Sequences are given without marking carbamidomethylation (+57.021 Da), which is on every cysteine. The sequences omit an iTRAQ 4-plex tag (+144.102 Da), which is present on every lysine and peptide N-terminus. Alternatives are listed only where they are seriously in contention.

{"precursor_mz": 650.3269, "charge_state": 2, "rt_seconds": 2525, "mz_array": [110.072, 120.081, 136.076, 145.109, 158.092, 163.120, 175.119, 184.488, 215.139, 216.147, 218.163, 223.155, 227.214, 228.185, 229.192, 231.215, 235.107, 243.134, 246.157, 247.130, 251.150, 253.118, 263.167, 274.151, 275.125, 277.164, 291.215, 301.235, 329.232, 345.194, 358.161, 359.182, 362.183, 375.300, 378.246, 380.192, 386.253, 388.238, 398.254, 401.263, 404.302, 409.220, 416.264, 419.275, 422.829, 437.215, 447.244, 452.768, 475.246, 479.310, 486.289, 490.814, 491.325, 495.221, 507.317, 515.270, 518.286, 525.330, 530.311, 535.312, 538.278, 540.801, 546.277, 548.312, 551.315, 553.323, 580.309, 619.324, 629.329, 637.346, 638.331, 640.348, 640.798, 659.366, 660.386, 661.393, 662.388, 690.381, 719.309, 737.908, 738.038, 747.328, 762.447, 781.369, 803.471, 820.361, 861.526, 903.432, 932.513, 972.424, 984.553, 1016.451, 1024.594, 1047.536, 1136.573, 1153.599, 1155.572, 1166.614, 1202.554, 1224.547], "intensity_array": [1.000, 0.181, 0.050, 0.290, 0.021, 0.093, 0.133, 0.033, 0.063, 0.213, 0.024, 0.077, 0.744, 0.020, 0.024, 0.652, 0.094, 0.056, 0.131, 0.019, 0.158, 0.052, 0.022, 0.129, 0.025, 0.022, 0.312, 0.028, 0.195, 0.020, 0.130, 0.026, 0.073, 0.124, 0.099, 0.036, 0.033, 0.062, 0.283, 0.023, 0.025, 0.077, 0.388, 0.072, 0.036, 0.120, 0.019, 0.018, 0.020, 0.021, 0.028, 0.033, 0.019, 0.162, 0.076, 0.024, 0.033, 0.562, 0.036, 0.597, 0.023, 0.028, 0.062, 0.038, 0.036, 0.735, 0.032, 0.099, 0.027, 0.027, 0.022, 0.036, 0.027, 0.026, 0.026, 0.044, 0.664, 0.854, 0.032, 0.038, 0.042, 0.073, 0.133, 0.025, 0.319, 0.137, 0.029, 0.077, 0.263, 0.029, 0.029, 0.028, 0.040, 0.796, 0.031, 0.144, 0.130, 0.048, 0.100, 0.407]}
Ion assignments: 253.118 y2 | 747.328 y6 | 216.147 b1 | 329.232 b2 | 416.264 b3 | 553.323 b4 | 690.381 b5 | 803.471 b6 | 932.513 b7 | 1047.536 b8 | 235.107 y2-H2O | 398.254 b3-H2O | 535.312 b4-H2O | 515.270 b8-H2O++ | 301.235 a2 | 525.330 a4 | 662.388 a5 | 215.139 int. LE-CO | 223.155 int. HL-CO | 243.134 int. LE | 247.130 int. HH-CO | 251.150 int. HL | 275.125 int. HH | 358.161 int. LED | 362.183 int. HLE-H2O | 380.192 int. HLE | 495.221 int. HLED | 110.072 imm. H | 120.081 imm. F | 145.109 intact tag
Assignment: AISHHLEDFS [confident, 99%]
Modified residues: only the fixed ones | Precursor error: +1.2 ppm | Share of listed intensity explained: 61% | Bonds covered: 8 of 9 | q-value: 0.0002

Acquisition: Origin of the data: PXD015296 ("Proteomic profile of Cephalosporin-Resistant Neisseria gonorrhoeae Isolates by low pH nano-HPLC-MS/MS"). Species sampled: Neisseria gonorrhoeae. Proteins were proteolysed with trypsin. The instrument used was Q Exactive.